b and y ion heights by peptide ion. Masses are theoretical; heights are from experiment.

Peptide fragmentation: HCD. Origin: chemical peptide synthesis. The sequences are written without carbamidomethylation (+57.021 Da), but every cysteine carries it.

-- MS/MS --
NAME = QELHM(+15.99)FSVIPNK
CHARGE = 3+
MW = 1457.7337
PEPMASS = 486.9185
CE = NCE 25
|mz|int|label|
|---|---|---|
|147.113|66|y1|
|179.608|33|y3²⁺|
|236.150|47|y4²⁺|
|254.629|8|b4²⁺|
|258.108|32|b2|
|261.156|62|y2|
|285.684|7|y5²⁺|
|328.147|23|b5²⁺|
|329.200|6|y6²⁺|
|358.208|1000|y3|
|371.193|9|b3|
|401.681|16|b6²⁺|
|402.734|6|y7²⁺|
|445.197|33|b7²⁺|
|471.293|339|y4|
|476.252|49|y8²⁺|
|494.731|15|b8²⁺|
|508.251|22|b4|
|544.781|83|y9²⁺|
|551.273|3|b9²⁺|
|570.361|244|y5|
|601.324|122|y10²⁺|
|655.287|11|b5|
|657.393|190|y6|
|665.845|40|y11²⁺|
|802.355|5|b6|
|804.461|79|y7|
|951.497|16|y8|
|988.456|22|b8|
|1101.540|11|b9|

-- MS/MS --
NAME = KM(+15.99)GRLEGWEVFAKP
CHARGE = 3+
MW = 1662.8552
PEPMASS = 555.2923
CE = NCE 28
|mz|int|label|
|---|---|---|
|116.071|1000|y1|
|244.166|110|y2|
|315.203|22|y3|
|462.271|36|y4|
|487.747|56|b8²⁺|
|552.269|332|b9²⁺|
|588.308|69|y10²⁺|
|601.803|637|b10²⁺|
|675.337|673|b11²⁺|
|690.382|28|y6|
|694.870|34|y12²⁺|
|710.856|891|b12²⁺|
|731.387|59|b6|
|768.387|91|y13²⁺|
|774.903|318|b13²⁺|
|1103.530|49|b9|
|1202.599|69|b10|
|1420.704|44|b12|

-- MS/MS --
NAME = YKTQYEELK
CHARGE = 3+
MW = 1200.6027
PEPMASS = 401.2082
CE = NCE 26
|mz|int|label|
|---|---|---|
|147.113|487|y1|
|197.110|7|b3²⁺|
|260.197|659|y2|
|261.140|31|b4²⁺|
|292.166|196|b2|
|341.176|109|y5²⁺|
|342.671|9|b5²⁺|
|389.239|354|y3|
|393.213|42|b3|
|407.193|10|b6²⁺|
|455.729|23|y7²⁺|
|518.282|831|y4|
|519.777|1000|y8²⁺|
|521.272|186|b4|
|681.345|553|y5|
|684.335|52|b5|
|809.404|74|y6|
|813.378|29|b6|
|910.452|199|y7|
|942.420|26|b7|

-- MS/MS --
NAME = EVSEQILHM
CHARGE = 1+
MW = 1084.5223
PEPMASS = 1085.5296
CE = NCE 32
|mz|int|label|
|---|---|---|
|229.118|63|b2|
|287.117|1000|y2|
|316.150|101|b3|
|400.201|402|y3|
|445.193|91|b4|
|513.285|58|y4|
|573.251|406|b5|
|686.336|365|b6|
|799.420|113|b7|
|857.419|78|y7|
|936.479|156|b8|

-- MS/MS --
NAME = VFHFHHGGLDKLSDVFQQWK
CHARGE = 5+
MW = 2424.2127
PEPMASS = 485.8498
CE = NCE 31
|mz|int|label|
|---|---|---|
|147.113|971|y1|
|247.144|188|b2|
|269.135|209|b6³⁺|
|333.192|861|y2|
|384.203|583|b3|
|403.198|240|b6²⁺|
|461.251|383|y3|
|492.590|169|b13³⁺|
|521.944|291|y13³⁺|
|530.932|646|b14³⁺|
|531.271|789|b4|
|563.955|238|b15³⁺|
|574.275|564|b10²⁺|
|589.309|588|y4|
|638.323|396|b11²⁺|
|668.330|289|b5|
|694.865|178|b12²⁺|
|736.378|1000|y5|
|738.381|301|b13²⁺|
|782.412|90|y13²⁺|
|795.894|372|b14²⁺|
|805.389|81|b6|
|845.428|182|b15²⁺|
|919.432|71|b8|
|1147.543|104|b10|

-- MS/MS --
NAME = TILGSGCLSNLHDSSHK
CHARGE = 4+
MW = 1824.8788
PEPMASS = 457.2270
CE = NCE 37
|mz|int|label|
|---|---|---|
|147.113|765|y1|
|215.139|1000|b2|
|284.172|335|y2|
|328.223|80|b3|
|355.664|224|y6²⁺|
|371.204|669|y3|
|412.206|204|y7²⁺|
|452.210|110|y12³⁺|
|458.236|382|y4|
|469.228|78|y8²⁺|
|472.277|92|b5|
|512.744|673|y9²⁺|
|569.286|221|y10²⁺|
|573.263|584|y5|
|649.301|113|y11²⁺|
|710.322|671|y6|
|823.406|215|y7|
|1024.481|203|y9|

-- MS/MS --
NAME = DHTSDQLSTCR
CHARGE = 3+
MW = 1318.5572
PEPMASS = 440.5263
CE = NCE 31
|mz|int|label|
|---|---|---|
|175.119|59|y1|
|218.602|13|y3²⁺|
|253.093|182|b2|
|262.118|34|y4²⁺|
|278.604|11|b5²⁺|
|318.660|5|y5²⁺|
|335.150|105|y2|
|342.633|15|b6²⁺|
|354.141|87|b3|
|436.197|245|y3|
|440.203|20|y7²⁺|
|441.173|58|b4|
|442.691|4|b8²⁺|
|493.215|3|b9²⁺|
|523.229|1000|y4|
|556.200|220|b5|
|573.230|232|b10²⁺|
|636.313|174|y5|
|684.258|408|b6|
|797.342|24|b7|

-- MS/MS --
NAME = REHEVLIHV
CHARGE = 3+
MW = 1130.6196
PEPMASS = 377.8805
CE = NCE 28
|mz|int|label|
|---|---|---|
|118.086|166|y1|
|212.109|387|b3²⁺|
|241.160|32|y4²⁺|
|255.145|1000|y2|
|276.630|633|b4²⁺|
|286.151|318|b2|
|326.164|696|b5²⁺|
|368.229|225|y3|
|382.706|592|b6²⁺|
|423.210|1000|b3|
|439.248|56|b7²⁺|
|481.313|336|y4|
|507.778|35|b8²⁺|
|552.253|464|b4|
|580.382|190|y5|
|651.321|407|b5|
|709.424|53|y6|
|764.405|717|b6|
|877.489|292|b7|